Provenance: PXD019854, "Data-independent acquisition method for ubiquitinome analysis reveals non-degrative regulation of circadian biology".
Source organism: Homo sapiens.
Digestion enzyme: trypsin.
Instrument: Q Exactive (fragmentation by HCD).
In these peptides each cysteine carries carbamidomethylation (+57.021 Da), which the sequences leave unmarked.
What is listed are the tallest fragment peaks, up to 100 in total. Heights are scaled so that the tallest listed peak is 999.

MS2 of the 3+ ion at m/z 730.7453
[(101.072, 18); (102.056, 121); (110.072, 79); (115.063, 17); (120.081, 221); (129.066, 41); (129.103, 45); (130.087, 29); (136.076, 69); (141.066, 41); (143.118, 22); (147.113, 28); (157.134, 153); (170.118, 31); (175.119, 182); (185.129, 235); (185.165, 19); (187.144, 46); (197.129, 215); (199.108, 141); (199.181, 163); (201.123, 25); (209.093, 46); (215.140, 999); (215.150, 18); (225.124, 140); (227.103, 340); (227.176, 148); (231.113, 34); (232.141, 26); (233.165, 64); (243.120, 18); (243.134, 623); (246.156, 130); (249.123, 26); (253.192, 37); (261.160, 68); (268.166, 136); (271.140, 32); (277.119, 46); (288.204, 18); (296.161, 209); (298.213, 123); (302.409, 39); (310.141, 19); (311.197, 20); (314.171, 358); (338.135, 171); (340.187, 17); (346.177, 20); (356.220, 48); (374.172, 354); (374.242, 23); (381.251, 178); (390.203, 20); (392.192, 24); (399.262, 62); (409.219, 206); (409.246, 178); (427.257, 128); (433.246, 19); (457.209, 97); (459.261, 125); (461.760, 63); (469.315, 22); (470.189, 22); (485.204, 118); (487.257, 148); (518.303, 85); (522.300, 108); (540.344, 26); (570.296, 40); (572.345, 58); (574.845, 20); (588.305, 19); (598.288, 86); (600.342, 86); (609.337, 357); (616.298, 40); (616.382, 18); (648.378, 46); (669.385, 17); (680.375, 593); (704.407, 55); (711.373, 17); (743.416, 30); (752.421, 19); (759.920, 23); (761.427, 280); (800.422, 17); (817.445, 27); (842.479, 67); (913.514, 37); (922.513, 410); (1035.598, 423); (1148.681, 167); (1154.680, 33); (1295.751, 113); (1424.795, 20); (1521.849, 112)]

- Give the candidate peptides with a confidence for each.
  ELALLEPEFILK(+114.04)ASLYAR
Confidence: 99%
Also possible: none

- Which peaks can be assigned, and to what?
  a2 (215.140) | b2 (243.134) | y6 (680.375) | y8 (1035.598) | y7 (922.513) | b3 (314.171) | y5 (609.337) | int. PEF (374.172) | int. EP (227.103) | y12²⁺ (761.427) | int. LA (185.129) | imm(F) (120.081) | b3-H2O (296.161) | y3 (409.219) | y1 (175.119) | b4-H2O (409.246) | y9 (1148.681) | int. LL-CO (199.181) | int. LA-CO (157.134) | int. LL (227.176) | int. PEFI (487.257) | int. EP-CO (199.108) | b2-H2O (225.124) | y2 (246.156) | b4 (427.257) | int. LAL (298.213) | a1 (102.056) | y10 (1295.751) | y12 (1521.849) | y4 (522.300) | int. PEFIL (600.342) | y8²⁺ (518.303) | imm(Y) (136.076) | int. FI (261.160) | int. PEFILK(+114.04) (842.479) | int. FI-CO (233.165) | y7²⁺ (461.760) | a4 (399.262) | int. LLE (356.220) | int. EF (277.119) | y10²⁺ (648.378) | int. EP-H2O (209.093) | int. EF-CO (249.123) | b5 (540.344) | int. SL (201.123) | y3-NH3 (392.192) | int. FIL (374.242) | int. ILK(+114.04) (469.315) | int. EFI (390.203) | y11 (1424.795) | y9²⁺ (574.845) | y12-H2O²⁺ (752.421) | int. FILK(+114.04) (616.382) | b6 (669.385) | int. LEP (340.187)